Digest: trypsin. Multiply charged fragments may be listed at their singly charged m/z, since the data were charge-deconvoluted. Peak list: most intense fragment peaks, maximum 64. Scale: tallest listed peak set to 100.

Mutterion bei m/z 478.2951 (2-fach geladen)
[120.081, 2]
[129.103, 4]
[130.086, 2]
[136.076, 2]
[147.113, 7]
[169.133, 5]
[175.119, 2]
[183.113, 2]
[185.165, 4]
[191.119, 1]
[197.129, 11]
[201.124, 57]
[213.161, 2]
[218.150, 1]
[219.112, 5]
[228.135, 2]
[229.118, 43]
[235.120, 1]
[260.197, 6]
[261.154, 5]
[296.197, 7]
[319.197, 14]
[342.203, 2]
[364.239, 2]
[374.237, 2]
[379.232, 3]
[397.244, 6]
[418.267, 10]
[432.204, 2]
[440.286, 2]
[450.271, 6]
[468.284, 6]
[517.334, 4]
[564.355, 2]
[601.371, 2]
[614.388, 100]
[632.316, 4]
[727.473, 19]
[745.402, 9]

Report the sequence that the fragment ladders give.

Given a precursor m/z of 478.2951 and a charge of 2+, the neutral mass equals 954.576 Da.

Reading the y ions from the C-terminus, with water plus a proton (19.018) as the start:
y1 147.113: +128.095 = K
y2 218.150: +71.037 = A
y3 319.197: +101.047 = T
y4 418.267: +99.070 = V
y5 517.334: +99.067 = V
y6 614.388: +97.054 = P
y7 727.473: +113.085 = L/I
Difference between MH+ and the last y ion: 228.11 = a gap (could be D + L/I, or E + V, or M + P, in either order)

From a start of one proton (1.007), the b ions read from the N-terminal end:
b2 229.118: +228.111 = a gap (could be D + L/I, or E + V, or M + P, in either order)
b3 342.203: +113.085 = L/I

What the steps support is [228.111]LPVVTAK; they leave the rest open. Each L may be isoleucine.

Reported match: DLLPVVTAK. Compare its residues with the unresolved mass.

DL accounts for the 228.111 gap (calc. 228.111).
Total: 954.575 Da calculated, 954.576 Da from the precursor.

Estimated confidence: 99%
Annotation: 614.388 y6; 201.124 a2; 229.118 b2; 727.473 y7; 319.197 y3; 197.129 int(PV); 418.267 y4; 147.113 y1; 296.197 int(PVV); 468.284 int(PVVTA); 397.244 int(PVVT); 169.133 int(PV-CO); 517.334 y5; 129.103 y1-H2O; 130.086 y1-NH3; 342.203 b3; 364.239 y7²⁺; 218.150 y2